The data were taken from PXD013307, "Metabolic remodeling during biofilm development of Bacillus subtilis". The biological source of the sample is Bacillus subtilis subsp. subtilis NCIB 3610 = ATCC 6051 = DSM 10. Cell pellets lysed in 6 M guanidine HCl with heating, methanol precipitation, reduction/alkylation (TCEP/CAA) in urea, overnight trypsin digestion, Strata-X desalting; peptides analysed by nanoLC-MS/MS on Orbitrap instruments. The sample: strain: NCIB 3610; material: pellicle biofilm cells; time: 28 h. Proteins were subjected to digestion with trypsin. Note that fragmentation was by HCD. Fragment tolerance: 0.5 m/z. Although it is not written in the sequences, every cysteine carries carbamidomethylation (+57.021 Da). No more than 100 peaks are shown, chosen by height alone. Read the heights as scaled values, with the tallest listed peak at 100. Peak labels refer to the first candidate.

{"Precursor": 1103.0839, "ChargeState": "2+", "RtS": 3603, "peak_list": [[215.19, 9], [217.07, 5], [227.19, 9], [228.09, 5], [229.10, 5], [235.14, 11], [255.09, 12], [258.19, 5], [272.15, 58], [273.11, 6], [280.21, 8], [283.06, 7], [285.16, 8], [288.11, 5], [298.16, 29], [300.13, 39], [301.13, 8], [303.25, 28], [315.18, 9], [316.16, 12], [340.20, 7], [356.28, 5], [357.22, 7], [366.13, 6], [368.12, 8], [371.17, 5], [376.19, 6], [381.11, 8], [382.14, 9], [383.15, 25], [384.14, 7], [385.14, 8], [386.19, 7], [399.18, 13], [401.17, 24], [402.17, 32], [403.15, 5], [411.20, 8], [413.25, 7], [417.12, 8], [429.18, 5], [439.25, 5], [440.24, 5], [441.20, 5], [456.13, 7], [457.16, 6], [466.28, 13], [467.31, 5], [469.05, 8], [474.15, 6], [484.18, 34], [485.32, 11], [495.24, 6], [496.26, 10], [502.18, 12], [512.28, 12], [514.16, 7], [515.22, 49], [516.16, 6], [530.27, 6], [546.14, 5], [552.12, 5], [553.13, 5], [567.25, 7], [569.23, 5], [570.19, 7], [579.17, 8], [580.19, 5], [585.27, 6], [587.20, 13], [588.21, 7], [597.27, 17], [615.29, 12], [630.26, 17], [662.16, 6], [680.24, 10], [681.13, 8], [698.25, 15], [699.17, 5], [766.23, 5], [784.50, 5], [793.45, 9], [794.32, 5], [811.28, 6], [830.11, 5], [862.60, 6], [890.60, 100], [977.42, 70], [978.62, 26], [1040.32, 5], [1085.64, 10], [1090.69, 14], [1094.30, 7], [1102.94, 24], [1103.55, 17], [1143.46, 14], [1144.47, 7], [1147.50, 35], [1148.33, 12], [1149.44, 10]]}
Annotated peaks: 303.25 = y2, 402.17 = y3, 515.22 = y4, 630.26 = y5, 793.45 = y6, 890.60 = y7, 977.42 = y8, 1090.69 = y9, 1147.50 = y10, 300.13 = b2, 401.17 = b3, 502.18 = b4, 615.29 = b5, 285.16 = y2-H2O, 385.14 = y3-NH3, 383.15 = b3-H2O, 484.18 = b4-H2O, 597.27 = b5-H2O, 698.25 = b6-H2O, 811.28 = b7-H2O, 272.15 = a2, 474.15 = a4, 587.20 = a5, 403.15 = y3 isotope, 485.32 = b4-H2O isotope, 516.16 = y4 isotope, 699.17 = b6-H2O isotope, 794.32 = y6 isotope, 978.62 = y8 isotope, 1148.33 = y10 isotope
Best match: WLTTLTLDNGLSPYDIVQR (confidence 0.99)
PTMs: none
Molecular formula: C100H157N25O31
Error: +2.5 ppm
Matched intensity: 56%
Bonds covered: 13 of 18
Source protein: Putative pyridoxal phosphate-dependent aminotransferase EpsN (epsN, Q795J3)
Taxon: Bacillus subtilis